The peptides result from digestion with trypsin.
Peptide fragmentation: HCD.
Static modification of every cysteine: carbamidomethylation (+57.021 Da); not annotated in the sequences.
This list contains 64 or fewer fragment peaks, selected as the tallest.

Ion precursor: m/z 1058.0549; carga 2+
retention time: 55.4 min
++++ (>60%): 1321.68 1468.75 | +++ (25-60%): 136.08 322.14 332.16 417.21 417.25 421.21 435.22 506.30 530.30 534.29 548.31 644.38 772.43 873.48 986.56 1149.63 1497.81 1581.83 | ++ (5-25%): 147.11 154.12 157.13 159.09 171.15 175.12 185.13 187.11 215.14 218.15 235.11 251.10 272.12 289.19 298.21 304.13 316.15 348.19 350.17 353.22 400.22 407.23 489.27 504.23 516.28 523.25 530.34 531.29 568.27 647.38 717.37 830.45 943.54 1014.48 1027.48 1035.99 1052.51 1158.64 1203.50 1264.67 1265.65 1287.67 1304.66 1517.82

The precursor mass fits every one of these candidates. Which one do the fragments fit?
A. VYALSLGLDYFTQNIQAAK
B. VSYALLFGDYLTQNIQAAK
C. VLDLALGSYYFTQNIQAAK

(B)

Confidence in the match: 99%
Identified fragments: y12+ 1321.68 | y13+ 1468.75 | int SYA 322.14 | int SYAL 435.22 | y8+ 873.48 | immonium Y 136.08 | b4+ 421.21 | y14+ 1581.83 | y4+ 417.25 | y10+ 1149.63 | b3-H2O+ 332.16 | b5+ 534.29 | y6+ 644.38 | a5+ 506.30 | y9+ 986.56 | y7+ 772.43 | y3+ 289.19 | int YA 235.11 | b3+ 350.17 | int ALL 298.21 | b5-H2O+ 516.28 | y1+ 147.11 | int YAL 348.19 | y11+ 1264.67 | y4-NH3+ 400.22 | int SY 251.10 | y5+ 530.34 | int SYA-H2O 304.13 | b6+ 647.38 | y2+ 218.15 | b2+ 187.11 | int AL 185.13 | int AL-CO 157.13 | y12-NH3+ 1304.66 | int LT 215.14